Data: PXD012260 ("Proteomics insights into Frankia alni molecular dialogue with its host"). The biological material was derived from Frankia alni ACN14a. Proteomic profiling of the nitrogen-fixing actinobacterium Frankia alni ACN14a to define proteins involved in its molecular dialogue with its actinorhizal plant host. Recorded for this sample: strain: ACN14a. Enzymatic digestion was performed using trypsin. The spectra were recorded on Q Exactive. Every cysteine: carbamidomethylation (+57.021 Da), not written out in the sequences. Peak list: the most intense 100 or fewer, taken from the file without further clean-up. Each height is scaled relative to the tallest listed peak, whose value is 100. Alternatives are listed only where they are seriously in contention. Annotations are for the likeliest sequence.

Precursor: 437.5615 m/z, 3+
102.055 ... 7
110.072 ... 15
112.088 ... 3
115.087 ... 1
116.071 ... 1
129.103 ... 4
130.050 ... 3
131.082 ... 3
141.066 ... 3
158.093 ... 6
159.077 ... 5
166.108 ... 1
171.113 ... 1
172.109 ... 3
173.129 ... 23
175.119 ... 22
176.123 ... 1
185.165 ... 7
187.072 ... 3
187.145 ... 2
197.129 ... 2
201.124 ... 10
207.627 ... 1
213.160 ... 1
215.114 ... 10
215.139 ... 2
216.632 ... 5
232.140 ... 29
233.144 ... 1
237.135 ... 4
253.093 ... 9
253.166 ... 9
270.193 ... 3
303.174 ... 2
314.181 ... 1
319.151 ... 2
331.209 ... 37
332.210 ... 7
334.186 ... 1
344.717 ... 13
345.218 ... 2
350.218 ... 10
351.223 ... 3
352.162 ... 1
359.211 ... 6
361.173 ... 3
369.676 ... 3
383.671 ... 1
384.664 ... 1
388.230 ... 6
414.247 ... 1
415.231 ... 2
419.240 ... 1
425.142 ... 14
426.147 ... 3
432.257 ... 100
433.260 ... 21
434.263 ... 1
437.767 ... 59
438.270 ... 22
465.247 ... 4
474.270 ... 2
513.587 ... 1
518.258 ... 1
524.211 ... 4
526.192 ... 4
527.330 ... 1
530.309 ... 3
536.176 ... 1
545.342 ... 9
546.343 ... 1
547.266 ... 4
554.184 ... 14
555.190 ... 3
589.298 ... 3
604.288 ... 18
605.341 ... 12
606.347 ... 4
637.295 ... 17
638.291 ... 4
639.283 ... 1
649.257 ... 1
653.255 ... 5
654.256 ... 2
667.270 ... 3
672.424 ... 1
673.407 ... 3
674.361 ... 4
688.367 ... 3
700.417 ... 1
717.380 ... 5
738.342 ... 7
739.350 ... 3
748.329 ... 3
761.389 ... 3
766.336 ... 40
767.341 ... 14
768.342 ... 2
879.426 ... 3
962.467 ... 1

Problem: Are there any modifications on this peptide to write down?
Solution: No, nothing to report.

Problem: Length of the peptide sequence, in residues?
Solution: Its length is 12 residues.

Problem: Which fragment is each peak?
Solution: y1 +R = 175.119 | y2 +G = 232.140 | y3 +V = 331.209 | y3²⁺ = 166.108 | y4 +T = 432.257 | y4²⁺ = 216.632 | y5 +I = 545.342 | b2 +IV = 213.160 | b3 +H = 350.218 | b4 +D = 465.247 | b6 +GD = 637.295 | b6²⁺ = 319.151 | b7 +E = 766.336 | b7²⁺ = 383.671 | b8 +I = 879.426 | y1-NH3 = 158.093 | y2-NH3 = 215.114 | y3-NH3 = 314.181 | y4-H2O = 414.247 | y4-NH3 = 415.231 | y4-H2O²⁺ = 207.627 | y5-H2O = 527.330 | b7-H2O = 748.329 | b9-H2O = 962.467 | a2 = 185.165 | a7 = 738.342 | TV-CO internal = 173.129 | IT-CO internal = 187.145 | IT-H2O internal = 197.129 | TV internal = 201.124 | IT internal = 215.139 | VH internal = 237.135 | HD internal = 253.093 | VHD internal = 352.162 | HDGD internal = 425.142 | imm E = 102.055 | imm H = 110.072 | imm R-NH3 = 112.088 | y1 13C = 176.123 | y2 13C = 233.144 | y3 13C = 332.210 | b3 13C = 351.223 | HDGD internal 13C = 426.147 | y4 13C = 433.260 | y4 13C2 = 434.263 | y5 13C = 546.343 | a7 13C = 739.350 | b7 13C = 767.341 | b7 13C2 = 768.342

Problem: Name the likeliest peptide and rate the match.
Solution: IVHDGDEITVGR
Conf.: 99%
Other candidates: none

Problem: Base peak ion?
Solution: The ion at m/z 432.257 is y4, corresponding to the last 4 residues (TVGR), charge 1+.

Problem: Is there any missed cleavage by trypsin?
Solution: None were missed.

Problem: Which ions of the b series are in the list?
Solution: b2, b3, b4, b6, b7 and b8.